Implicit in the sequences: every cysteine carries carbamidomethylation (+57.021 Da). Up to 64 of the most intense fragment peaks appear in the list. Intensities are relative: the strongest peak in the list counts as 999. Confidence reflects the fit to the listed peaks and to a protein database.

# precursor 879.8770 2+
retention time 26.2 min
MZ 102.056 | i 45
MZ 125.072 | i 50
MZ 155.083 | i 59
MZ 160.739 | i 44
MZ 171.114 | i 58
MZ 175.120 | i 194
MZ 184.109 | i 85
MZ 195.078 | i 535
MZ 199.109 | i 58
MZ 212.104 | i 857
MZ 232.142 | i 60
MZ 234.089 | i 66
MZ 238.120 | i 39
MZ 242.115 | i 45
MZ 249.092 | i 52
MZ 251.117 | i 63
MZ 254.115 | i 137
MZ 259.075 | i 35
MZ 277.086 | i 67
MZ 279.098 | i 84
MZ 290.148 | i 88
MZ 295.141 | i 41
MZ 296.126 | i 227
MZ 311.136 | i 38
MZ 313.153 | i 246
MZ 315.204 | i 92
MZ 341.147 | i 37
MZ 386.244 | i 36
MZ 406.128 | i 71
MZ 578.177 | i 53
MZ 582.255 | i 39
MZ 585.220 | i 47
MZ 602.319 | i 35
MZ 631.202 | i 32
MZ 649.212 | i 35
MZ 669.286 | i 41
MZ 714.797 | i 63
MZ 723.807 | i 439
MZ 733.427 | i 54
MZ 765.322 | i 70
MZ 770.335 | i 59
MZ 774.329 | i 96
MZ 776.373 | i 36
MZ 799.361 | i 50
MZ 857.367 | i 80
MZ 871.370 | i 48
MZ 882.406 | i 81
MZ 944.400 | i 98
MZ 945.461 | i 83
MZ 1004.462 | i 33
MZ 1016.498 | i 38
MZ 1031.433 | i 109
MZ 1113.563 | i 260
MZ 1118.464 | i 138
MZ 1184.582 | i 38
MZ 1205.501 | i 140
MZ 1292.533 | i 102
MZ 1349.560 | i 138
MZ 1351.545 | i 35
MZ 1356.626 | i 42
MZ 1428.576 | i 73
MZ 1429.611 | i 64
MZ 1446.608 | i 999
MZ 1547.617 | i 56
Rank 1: NPTPGSSSSSSTSYEDR
ID confidence: 0.99
Modifications: none; Formula: C69H107N21O33; Calculated mass: 1757.7340 Da; Error: +3.1 ppm; Cleavages seen: 14 of 16; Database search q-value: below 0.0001; Source protein: Ubiquinone biosynthesis protein (CAALFM_CR09590WA, A0A1D8PU08); Position in protein: 141-157; Order taken from the database: N1-P2, Y14-E15
Matched peaks: 102.056 immonium E; 155.083 internal PG; 171.114 internal PT-CO; 175.120 y1; 184.109 a2; 195.078 b2-NH3; 199.109 internal PT; 212.104 b2; 242.115 internal PGS; 290.148 y2; 295.141 b3-H2O; 296.126 b3-NH3; 313.153 b3; 582.255 y4; 669.286 y5; 714.797 y14-H2O++; 723.807 y14++; 765.322 y15-H2O++; 770.335 y6; 774.329 y15++; 857.367 y7; 871.370 p-NH3++; 944.400 y8; 1031.433 y9; 1118.464 y10; 1205.501 y11; 1292.533 y12; 1349.560 y13; 1446.608 y14

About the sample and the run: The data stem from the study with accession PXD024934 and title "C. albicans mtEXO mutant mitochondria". Sample from Candida albicans. The sample: material: isolated mitochondria; extract: FASP trypsin digest. The protease used was trypsin. The instrument in this experiment was LTQ Orbitrap Elite; ions were fragmented by HCD.